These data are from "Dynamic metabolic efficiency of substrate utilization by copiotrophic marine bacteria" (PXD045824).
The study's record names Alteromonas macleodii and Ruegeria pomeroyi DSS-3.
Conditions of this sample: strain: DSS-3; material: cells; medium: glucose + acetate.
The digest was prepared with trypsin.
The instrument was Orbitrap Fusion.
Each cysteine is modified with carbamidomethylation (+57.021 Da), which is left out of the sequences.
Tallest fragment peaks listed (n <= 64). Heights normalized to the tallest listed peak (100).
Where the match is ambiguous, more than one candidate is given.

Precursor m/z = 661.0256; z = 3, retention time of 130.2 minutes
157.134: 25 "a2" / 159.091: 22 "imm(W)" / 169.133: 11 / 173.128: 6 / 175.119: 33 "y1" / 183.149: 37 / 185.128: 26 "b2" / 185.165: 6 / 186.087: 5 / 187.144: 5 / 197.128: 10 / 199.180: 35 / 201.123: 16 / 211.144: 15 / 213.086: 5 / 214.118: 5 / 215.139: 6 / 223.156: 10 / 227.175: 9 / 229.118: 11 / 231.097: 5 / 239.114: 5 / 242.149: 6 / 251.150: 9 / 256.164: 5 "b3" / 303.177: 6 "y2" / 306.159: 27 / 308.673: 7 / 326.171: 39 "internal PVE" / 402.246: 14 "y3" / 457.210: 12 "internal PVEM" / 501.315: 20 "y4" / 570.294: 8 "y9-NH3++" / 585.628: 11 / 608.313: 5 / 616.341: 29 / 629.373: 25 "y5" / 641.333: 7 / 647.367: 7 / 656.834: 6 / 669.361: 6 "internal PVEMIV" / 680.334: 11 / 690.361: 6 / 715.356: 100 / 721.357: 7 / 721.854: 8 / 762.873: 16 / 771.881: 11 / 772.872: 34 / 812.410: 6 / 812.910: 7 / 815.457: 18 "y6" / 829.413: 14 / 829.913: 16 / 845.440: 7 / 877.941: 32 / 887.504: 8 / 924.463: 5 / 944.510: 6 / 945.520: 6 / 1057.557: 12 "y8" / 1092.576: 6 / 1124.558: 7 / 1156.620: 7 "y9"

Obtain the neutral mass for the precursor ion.
It comes to 1980.055 Da, via (m/z − 1.00728) × 3.

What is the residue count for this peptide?
17 residues.

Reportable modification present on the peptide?
No, none.

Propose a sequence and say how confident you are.
ALAPVEMIVNQWQVVQR
Match confidence: firm

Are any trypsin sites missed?
It has none.

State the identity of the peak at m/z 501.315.
At m/z 501.315 the ion is y4, which denotes the last 4 residues (VVQR), charge 1+.

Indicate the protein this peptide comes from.
Type I secretion system ATPase (SPO3728, Q5LM36, Ruegeria pomeroyi), residues 286 to 302.

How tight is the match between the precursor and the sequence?
Error in ppm: -3.3 (calculated m/z 661.0278).